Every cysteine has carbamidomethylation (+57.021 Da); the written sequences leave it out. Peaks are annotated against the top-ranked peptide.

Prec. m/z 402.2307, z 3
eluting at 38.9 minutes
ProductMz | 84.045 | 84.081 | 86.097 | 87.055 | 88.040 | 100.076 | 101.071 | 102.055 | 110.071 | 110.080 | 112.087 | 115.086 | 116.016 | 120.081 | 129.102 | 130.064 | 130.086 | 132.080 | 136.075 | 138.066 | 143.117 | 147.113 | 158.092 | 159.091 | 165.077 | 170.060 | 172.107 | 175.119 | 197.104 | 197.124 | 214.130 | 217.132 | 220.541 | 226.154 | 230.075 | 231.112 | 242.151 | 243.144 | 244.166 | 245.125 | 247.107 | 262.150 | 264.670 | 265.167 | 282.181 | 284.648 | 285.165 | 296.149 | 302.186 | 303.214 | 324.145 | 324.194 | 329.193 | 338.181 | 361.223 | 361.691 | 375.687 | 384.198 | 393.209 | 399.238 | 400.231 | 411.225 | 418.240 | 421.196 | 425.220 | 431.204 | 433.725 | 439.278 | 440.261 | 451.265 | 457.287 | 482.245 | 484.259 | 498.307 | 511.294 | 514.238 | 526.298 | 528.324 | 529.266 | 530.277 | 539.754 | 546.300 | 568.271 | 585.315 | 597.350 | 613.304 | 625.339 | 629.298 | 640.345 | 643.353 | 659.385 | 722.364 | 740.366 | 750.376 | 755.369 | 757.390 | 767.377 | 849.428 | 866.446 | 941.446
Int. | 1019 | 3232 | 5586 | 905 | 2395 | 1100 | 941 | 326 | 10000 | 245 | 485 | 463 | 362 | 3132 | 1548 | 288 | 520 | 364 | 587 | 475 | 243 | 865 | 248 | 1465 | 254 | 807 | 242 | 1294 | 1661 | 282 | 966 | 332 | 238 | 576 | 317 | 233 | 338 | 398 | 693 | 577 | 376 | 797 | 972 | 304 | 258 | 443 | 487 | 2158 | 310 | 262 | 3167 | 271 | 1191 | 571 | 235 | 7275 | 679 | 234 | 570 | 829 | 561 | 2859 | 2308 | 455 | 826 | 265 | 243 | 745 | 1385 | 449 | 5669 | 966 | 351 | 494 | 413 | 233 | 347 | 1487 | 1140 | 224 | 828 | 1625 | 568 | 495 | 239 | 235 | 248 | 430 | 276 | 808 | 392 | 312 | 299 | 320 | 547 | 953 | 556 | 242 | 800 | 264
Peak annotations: 175.119 y1 +R, 262.150 y2 +S, 361.223 y3 +V, 418.240 y4 +G, 243.144 b2 +NK, 546.300 b5 +VFG, 659.385 b6 +L, 158.092 y1-NH3, 245.125 y2-NH3, 172.107 y3-H2O++, 400.231 y4-H2O, 529.266 y5-NH3, 87.055 a1, 84.045 Q-NH3 immonium, 84.081 K-NH3 immonium, 86.097 L/I immonium, 101.071 Q immonium, 112.087 R-NH3 immonium, 120.081 F immonium
Assignment: NKVFGLQGVSR [confident]
Mods: none
Calculated monoisotopic mass: 1203.6724 Da
Bonds covered: 7 of 10
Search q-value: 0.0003
Taxon: Homo sapiens
Measured neutral mass: 1203.670 Da
Residues the ladder does not order: N1-K2, V3-G5

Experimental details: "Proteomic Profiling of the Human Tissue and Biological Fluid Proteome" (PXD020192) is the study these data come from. The sample comes from Homo sapiens. Recorded for this sample: material: medulla oblongata; clinical group: normal. Cleaved with trypsin. Instrument and fragmentation method: Q Exactive HF, HCD.